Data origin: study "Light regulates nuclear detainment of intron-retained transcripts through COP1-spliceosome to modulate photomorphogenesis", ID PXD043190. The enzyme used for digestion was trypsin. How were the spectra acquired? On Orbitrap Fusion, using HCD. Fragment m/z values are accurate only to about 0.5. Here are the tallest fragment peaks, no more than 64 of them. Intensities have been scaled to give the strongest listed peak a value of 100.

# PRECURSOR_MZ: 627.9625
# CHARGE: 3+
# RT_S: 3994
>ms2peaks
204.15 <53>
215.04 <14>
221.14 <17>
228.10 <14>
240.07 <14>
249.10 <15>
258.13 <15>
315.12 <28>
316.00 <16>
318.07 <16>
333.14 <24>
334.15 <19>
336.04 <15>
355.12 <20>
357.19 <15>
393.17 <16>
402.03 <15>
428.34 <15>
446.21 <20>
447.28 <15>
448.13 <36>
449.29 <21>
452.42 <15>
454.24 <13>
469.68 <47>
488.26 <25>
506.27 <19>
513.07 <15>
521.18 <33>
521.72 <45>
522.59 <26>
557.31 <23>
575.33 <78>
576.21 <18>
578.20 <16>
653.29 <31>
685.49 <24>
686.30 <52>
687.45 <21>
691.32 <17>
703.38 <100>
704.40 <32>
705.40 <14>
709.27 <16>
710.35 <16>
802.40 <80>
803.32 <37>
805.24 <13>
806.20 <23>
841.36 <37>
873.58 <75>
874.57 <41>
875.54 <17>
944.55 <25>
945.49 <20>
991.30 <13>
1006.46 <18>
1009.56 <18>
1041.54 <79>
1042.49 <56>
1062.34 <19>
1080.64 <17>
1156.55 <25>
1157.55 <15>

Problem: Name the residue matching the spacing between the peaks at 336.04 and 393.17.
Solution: The residue matching the gap of 57.13 is glycine (G), residue mass 57.02.

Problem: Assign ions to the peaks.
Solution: 703.38 -> y6, 802.40 -> y7, 1041.54 -> y10, 575.33 -> y5, 873.58 -> y8, 1042.49 -> y10+i, 204.15 -> y2, 686.30 -> y6-NH3, 469.68 -> b9^2, 521.72 -> y10^2, 874.57 -> y8+i, 841.36 -> b8, 803.32 -> y7+i, 704.40 -> y6+i, 944.55 -> y9, 1156.55 -> y11, 333.14 -> y3, 557.31 -> y5-H2O, 687.45 -> y6-NH3+i, 446.21 -> y4, 506.27 -> b5-H2O, 1009.56 -> b10, 576.21 -> y5+i, 393.17 -> b4, 318.07 -> b3-H2O, 1157.55 -> y11+i, 336.04 -> b3

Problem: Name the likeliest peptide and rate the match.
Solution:
1. GMFGMTTDPAAVQELEGK [almost certain]

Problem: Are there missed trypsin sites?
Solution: Zero.